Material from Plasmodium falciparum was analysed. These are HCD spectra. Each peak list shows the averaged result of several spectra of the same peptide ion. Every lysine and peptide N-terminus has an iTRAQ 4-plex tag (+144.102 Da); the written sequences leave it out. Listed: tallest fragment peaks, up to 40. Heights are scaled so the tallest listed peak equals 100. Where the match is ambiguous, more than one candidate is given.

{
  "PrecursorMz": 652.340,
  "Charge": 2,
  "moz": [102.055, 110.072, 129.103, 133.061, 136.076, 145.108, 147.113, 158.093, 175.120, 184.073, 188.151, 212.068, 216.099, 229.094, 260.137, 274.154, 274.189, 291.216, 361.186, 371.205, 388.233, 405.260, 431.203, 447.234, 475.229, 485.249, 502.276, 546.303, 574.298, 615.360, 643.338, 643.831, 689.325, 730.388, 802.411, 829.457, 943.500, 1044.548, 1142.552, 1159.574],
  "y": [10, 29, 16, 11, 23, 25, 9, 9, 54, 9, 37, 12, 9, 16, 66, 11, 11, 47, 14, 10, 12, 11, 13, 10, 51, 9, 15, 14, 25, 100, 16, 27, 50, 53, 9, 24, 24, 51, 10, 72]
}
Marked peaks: y1 +R 175.120 | y2 +V 274.189 | y3 +N 388.233 | y4 +N 502.276 | y5 +L 615.360 | y6 +D 730.388 | y7 +V 829.457 | y8 +N 943.500 | y9 +T 1044.548 | b1 +D 260.137 | b2 +T 361.186 | b3 +N 475.229 | b4 +V 574.298 | b5 +D 689.325 | b6 +L 802.411 | y1-NH3 158.093 | y3-NH3 371.205 | y4-NH3 485.249 | a3 447.234 | a4 546.303 | precursor-H2O²⁺ 643.338 | precursor-NH3²⁺ 643.831 | internal TN 216.099 | internal NN 229.094 | whole tag 145.108
ID: DTNVDLNNVR - 0.99
Mods: only the fixed ones | Chemical formula: C50[13C]3H90N17[15N]O20 | Calculated monoisotopic mass: 1302.6650 Da | Backbone bonds with an ion: 9 of 9